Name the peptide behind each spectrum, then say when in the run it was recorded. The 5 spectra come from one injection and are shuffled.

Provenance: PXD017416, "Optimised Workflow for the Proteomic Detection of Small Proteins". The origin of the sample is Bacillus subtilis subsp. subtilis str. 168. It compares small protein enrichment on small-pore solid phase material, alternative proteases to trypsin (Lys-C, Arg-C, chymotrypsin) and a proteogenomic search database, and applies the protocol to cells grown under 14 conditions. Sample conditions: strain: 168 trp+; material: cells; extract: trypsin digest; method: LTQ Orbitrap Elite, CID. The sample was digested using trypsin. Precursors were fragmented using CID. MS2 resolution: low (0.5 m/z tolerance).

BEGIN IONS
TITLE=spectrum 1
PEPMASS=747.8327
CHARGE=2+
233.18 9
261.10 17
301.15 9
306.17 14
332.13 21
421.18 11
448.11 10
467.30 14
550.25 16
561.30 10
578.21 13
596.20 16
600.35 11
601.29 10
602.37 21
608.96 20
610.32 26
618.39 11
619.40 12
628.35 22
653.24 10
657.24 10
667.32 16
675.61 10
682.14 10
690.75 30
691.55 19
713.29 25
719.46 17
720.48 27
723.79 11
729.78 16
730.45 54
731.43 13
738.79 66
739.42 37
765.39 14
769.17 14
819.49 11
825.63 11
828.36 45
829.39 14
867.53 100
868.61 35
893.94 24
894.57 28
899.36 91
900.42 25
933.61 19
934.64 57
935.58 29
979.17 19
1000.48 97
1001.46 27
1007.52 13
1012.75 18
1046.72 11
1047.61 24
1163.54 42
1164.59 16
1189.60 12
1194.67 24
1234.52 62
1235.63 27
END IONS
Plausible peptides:
#1 LFAYTADYEDMR (confidence 99%)
Fragment ions: y2 306.17, y3 421.18, y4 550.25, y5 713.29, y6 828.36, y7 899.36, y8 1000.48, y9 1163.54, y10 1234.52, b2 261.10, b3 332.13, b5 596.20, b6 667.32, b10 1189.60, a2 233.18, a4 467.30, p-H2O++ 738.79, y6 isotope 829.39, y7 isotope 900.42, y8 isotope 1001.46, y9 isotope 1164.59, y10 isotope 1235.63
Retention time: 88.5 min

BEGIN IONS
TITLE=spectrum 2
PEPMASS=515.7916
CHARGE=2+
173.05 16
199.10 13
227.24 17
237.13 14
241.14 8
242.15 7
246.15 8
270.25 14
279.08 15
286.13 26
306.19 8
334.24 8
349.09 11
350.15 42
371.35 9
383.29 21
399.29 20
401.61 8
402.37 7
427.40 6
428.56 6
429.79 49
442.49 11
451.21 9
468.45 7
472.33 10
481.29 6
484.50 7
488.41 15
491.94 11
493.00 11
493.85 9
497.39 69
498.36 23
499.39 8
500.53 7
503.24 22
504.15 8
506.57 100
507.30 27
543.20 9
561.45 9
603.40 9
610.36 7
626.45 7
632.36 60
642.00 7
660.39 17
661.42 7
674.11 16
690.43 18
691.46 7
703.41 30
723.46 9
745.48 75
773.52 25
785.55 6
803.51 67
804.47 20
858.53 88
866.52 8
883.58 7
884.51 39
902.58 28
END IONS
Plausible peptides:
#1 TALLEQEVK (confidence 99%)
Fragment ions: y2 246.15, y4 503.24, y5 632.36, y6 745.48, y7 858.53, y7++ 429.79, b2 173.05, b3 286.13, b4 399.29, b7 785.55, b8 884.51, b8-H2O 866.52, p-H2O++ 506.57, y4 isotope 504.15
Retention time: 47.7 min

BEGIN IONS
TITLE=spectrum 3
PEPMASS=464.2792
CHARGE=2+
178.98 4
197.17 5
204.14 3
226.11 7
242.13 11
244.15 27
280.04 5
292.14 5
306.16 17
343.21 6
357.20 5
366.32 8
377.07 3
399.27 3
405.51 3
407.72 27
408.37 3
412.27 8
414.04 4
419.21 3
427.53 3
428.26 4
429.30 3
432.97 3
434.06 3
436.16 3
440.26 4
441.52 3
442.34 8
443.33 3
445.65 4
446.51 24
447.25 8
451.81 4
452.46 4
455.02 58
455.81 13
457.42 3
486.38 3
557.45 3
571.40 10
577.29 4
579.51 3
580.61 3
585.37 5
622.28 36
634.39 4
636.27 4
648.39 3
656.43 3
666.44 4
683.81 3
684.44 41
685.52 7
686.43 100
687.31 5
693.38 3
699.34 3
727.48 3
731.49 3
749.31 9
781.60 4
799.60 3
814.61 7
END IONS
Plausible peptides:
#1 LKDEVVPK (confidence 99%)
Fragment ions: y2 244.15, y3 343.21, y4 442.34, y5 571.40, y6 686.43, y7++ 407.72, b2 242.13, b3 357.20, b4 486.38, b5 585.37, b6 684.44, b7 781.60, b6-H2O 666.44, p-H2O++ 455.02, y4 isotope 443.33, b6 isotope 685.52, y6 isotope 687.31
Retention time: 18.7 min

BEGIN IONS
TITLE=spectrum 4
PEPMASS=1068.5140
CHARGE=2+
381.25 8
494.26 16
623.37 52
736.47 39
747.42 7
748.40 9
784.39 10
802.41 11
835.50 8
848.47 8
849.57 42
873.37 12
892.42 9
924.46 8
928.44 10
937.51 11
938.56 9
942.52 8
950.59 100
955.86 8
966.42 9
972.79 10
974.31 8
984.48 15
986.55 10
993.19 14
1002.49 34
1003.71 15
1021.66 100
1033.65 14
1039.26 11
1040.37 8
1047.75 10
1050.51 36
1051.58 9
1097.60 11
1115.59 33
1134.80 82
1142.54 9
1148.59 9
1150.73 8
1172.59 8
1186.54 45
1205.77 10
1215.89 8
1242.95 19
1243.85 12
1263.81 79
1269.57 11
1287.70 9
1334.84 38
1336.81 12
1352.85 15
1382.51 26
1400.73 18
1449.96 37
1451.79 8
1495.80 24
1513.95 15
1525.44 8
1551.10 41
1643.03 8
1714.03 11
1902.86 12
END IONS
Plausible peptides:
#1 FDC[+57.0215]YTDAELATLIELFSK (confidence 99%)
Fragment ions: y3 381.25, y4 494.26, y5 623.37, y6 736.47, y7 849.57, y8 950.59, y9 1021.66, y10 1134.80, y11 1263.81, y12 1334.84, y13 1449.96, y14 1551.10, y15 1714.03, y16++ 937.51, b6 802.41, b7 873.37, b8 1002.49, b9 1115.59, b10 1186.54, b11 1287.70, b12 1400.73, b14 1643.03, b16 1902.86, b6-H2O 784.39, b8-H2O 984.48, b9-H2O 1097.60, b11-H2O 1269.57, b13-H2O 1495.80
Retention time: 154.9 min

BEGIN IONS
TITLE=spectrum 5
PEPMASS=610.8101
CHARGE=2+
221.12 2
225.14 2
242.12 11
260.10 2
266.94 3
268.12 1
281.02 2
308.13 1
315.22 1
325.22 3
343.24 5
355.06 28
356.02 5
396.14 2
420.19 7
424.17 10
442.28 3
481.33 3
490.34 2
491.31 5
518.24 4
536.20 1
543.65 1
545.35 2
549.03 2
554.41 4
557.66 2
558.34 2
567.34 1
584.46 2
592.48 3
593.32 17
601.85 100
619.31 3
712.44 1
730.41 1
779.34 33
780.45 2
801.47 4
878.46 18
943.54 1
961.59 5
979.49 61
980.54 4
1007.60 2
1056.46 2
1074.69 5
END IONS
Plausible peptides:
#1 LQTVC[+57.0215]QAC[+57.0215]IK (confidence 99%)
Fragment ions: y3 420.19, y4 491.31, y5 619.31, y6 779.34, y7 878.46, y8 979.49, y8++ 490.34, y9++ 554.41, b2 242.12, b3 343.24, b4 442.28, b6 730.41, b7 801.47, b9 1074.69, y9-H2O++ 545.35, b3-H2O 325.22, b4-H2O 424.17, p-H2O++ 601.85, y6 isotope 780.45, y8 isotope 980.54
Retention time: 35.7 min